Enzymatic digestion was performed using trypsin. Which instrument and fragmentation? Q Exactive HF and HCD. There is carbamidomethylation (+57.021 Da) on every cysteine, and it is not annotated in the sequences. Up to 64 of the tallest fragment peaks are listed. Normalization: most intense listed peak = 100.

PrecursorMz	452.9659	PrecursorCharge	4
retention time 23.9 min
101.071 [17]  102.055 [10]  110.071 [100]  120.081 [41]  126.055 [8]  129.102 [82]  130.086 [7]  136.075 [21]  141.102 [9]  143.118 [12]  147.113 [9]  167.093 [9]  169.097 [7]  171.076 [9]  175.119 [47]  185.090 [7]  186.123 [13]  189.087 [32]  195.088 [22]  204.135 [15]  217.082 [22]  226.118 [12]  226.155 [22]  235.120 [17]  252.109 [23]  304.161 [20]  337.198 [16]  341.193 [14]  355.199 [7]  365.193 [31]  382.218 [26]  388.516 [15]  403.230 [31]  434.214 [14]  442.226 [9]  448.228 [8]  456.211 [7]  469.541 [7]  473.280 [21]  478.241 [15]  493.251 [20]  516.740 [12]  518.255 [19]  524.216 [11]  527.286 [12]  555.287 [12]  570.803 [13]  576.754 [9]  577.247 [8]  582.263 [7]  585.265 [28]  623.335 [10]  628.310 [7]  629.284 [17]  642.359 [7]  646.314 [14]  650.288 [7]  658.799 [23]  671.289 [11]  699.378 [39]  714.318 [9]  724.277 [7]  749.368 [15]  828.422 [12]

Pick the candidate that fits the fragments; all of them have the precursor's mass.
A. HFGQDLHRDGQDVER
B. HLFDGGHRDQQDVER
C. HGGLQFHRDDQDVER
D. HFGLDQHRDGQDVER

The answer is HGGLQFHRDDQDVER, option C. b and y ions that find a matching peak: 8 for A, 8 for B, 15 for C and 8 for D.

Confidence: high, 99%
Matched peaks:
m/z 101.071: Q immonium
m/z 102.055: E immonium
m/z 110.071: H immonium
m/z 120.081: F immonium
m/z 167.093: a2
m/z 175.119: y1
m/z 195.088: b2
m/z 252.109: b3
m/z 304.161: y2
m/z 337.198: a4
m/z 365.193: b4
m/z 388.516: b10+++
m/z 403.230: y3
m/z 469.541: b12+++
m/z 493.251: b5
m/z 516.740: y8++
m/z 518.255: y4
m/z 576.754: y9-NH3++
m/z 582.263: b10++
m/z 585.265: y9++
m/z 628.310: y5-H2O
m/z 629.284: y5-NH3
m/z 646.314: y5
m/z 650.288: y10-NH3++
m/z 658.799: y10++
m/z 714.318: y11-NH3++